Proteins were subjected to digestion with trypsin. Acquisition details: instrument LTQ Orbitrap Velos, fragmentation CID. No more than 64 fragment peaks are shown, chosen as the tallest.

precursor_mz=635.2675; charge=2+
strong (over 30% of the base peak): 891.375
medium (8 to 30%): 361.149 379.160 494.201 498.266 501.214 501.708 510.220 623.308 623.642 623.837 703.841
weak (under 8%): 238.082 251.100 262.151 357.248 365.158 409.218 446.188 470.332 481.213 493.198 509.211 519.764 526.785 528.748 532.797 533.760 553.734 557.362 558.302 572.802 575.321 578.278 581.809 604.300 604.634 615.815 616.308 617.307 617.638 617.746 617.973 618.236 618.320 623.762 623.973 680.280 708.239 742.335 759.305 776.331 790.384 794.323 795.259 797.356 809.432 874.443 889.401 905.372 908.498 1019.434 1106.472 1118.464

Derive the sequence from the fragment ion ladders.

Precursor neutral mass is 1268.520 Da (m/z 635.2675, charge state 2+).

y-ion ladder, read starting at the C-terminus, from H2O plus a proton (19.018):
y2 262.151: +243.133 = a gap that could be D + K, or R + S
y3 365.158: +103.007 = C
y4 494.201: +129.043 = E
y5 680.280: +186.079 = W
y6 794.323: +114.043 = N
y7 891.375: +97.052 = P
y8 1019.434: +128.059 = Q
y9 1106.472: +87.038 = S
Last y -> MH+ (whole peptide): 163.06 = Y

b series, N-terminal end first, starting from the mass of a proton (1.007):
b2 251.100: +250.093 = a gap that could be C + F, or S + Y
b3 379.160: +128.060 = Q
b 776.331: +397.171 = an unassigned stretch
b 905.372: +129.041 = E
The last b ion falls 346.15 short of MH+ minus water, which corresponds to an unassigned stretch

Result: YSQPNWEC(243.133 Da), incomplete where a mass is shown.

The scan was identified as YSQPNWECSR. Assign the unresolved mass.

243.133 Da is SR, whose residues add up to 243.133.
Total: 1268.524 Da calculated, 1268.520 Da from the precursor.

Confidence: 0.99
What each peak is:
891.38,y7
510.22,y8^2
361.15,b3-H2O
501.21,y8-H2O^2
494.20,y4
501.71,y8-NH3^2
379.16,b3
365.16,y3
1019.43,y8
680.28,y5
776.33,b6
446.19,y7^2
794.32,y6
905.37,b7
251.10,b2
553.73,y9^2
759.31,b6-NH3
262.15,y2
1106.47,y9